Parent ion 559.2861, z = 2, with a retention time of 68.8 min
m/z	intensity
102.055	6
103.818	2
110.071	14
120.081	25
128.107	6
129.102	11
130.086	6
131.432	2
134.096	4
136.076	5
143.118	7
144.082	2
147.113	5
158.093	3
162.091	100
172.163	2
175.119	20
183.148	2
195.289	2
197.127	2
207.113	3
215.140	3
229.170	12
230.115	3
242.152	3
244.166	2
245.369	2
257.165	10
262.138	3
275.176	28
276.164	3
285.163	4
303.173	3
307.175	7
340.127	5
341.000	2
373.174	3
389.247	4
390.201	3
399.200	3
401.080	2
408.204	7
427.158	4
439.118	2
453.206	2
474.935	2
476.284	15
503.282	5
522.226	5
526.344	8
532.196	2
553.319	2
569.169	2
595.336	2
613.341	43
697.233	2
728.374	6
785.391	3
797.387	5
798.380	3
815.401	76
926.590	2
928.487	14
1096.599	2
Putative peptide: (ac)-FISDHSITR (confident)
Modified residues: acetylation on the N-terminus
Error: +1.1 ppm
Intensity explained: 73%
Cleavages seen: 8 of 8
Protein: Scavenger receptor cysteine-rich domain-containing protein DMBT1 (DMBT1, Q9UGM3)
Taxon: Homo sapiens
Neutral mass: 1116.558 Da
Order taken from the database: none
Fragment ions: 110.071 immonium H; 120.081 immonium F; 158.093 y1-NH3; 162.091 a1; 175.119 y1; 197.127 internal IT-H2O; 215.140 internal IT; 275.176 a2; 276.164 y2; 285.163 b2-H2O; 303.173 b2; 307.175 y5++; 340.127 internal SDH; 389.247 y3; 390.201 b3; 399.200 y7-H2O++; 408.204 y7++; 427.158 internal SDHS; 476.284 y4; 595.336 y5-H2O; 613.341 y5; 728.374 y6; 797.387 y7-H2O; 798.380 y7-NH3; 815.401 y7; 928.487 y8

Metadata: Taxonomy: Homo sapiens. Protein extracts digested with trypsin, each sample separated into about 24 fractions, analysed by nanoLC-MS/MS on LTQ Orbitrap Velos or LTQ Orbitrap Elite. Enzymatic digestion was performed using trypsin. Peptide fragmentation: HCD.